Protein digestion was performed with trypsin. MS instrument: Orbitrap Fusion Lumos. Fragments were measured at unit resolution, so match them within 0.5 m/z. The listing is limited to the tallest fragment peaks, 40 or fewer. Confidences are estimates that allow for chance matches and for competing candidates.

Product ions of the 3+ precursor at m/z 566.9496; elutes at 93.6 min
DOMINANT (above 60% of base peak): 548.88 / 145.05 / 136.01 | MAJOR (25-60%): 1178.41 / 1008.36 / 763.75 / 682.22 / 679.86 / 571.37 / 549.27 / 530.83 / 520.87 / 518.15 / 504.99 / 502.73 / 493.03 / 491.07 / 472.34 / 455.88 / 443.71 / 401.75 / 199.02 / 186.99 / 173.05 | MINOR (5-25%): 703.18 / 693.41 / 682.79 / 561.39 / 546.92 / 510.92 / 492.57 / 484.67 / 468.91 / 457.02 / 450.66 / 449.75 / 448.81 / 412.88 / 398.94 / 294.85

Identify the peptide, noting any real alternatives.
TAYGQGLADEFEKAAK
Certainty: 0.99

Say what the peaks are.
136.01 (imm(Y)), 145.05 (a2 or y3++), 173.05 (b2), 468.91 (y8++), 504.99 (y9++), 520.87 (b5), 561.39 (y10++), 682.22 (y13++), 693.41 (y6), 763.75 (y14++), 1008.36 (y9), 1178.41 (y11)